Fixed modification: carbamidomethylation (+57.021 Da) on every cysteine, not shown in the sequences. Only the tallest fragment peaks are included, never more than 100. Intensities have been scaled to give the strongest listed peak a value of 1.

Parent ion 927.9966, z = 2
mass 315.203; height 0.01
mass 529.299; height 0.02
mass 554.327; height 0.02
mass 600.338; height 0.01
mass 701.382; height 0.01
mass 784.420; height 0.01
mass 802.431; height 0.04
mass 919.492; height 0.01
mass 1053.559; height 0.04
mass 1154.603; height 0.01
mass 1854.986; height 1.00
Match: KTAEVATTPATTEPAAPAK (90%)
Formula: C80H135N21O29; Intensity explained: 99%; Cleavages seen: 7 of 18; Taxon: Chryseobacterium nematophagum; Cleavage: one end was not made by the enzyme
Peak annotations: 315.203 y3; 529.299 b5; 554.327 y6; 600.338 b6; 701.382 b7; 784.420 y8; 802.431 b8; 1053.559 y11; 1154.603 y12; 1854.986 precursor

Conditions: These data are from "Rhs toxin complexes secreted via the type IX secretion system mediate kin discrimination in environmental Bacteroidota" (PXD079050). This one is from Chryseobacterium nematophagum. The sample: material: culture supernatant (secreted proteins); time: overnight culture; extract: TCA precipitation. Cleaved with trypsin. Run on timsTOF HT.